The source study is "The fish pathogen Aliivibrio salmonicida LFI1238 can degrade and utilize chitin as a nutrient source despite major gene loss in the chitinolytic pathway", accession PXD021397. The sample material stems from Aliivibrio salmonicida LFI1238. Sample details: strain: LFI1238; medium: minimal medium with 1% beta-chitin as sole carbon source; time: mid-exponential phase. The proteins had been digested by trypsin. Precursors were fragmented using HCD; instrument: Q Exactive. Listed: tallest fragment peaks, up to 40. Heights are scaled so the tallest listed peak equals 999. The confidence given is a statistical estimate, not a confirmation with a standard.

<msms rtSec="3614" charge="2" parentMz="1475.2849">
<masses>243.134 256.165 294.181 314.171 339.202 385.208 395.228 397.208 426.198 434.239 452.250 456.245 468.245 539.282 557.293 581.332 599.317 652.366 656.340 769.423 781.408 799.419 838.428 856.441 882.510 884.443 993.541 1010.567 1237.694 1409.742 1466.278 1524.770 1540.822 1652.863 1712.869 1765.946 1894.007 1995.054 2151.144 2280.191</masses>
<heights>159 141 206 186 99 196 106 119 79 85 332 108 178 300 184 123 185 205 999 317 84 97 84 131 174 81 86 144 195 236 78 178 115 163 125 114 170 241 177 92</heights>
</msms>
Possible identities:
1) AALEATLEGVTGALKDGDQVQLIGFGTFK [very strong, 99%]
Modifications: none
Calculated monoisotopic mass: 2948.5495 Da
Precursor mass error: +1.9 ppm
Explained intensity: 90%
Cleavages seen: 22 of 28
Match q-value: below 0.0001
Species: Aliivibrio salmonicida
Measured neutral mass: 2948.555 Da
Peak assignments: internal LE (243.134), b3 (256.165), y2 (294.181), internal ALE (314.171), b4 (385.208), y3 (395.228), y4-H2O (434.239), y4 (452.250), b5 (456.245), b6-H2O (539.282), b6 (557.293), y5 (599.317), b7-H2O (652.366), y6 (656.340), y7 (769.423), b8-H2O (781.408), b8 (799.419), b9-H2O (838.428), b9 (856.441), y8 (882.510), y9-NH3 (993.541), y9 (1010.567), y11 (1237.694), y13 (1409.742), prec-H2O^2 (1466.278), y14 (1524.770), b16 (1540.822), y15 (1652.863), b18 (1712.869), y16 (1765.946), y18 (1894.007), y19 (1995.054), y21 (2151.144), y22 (2280.191)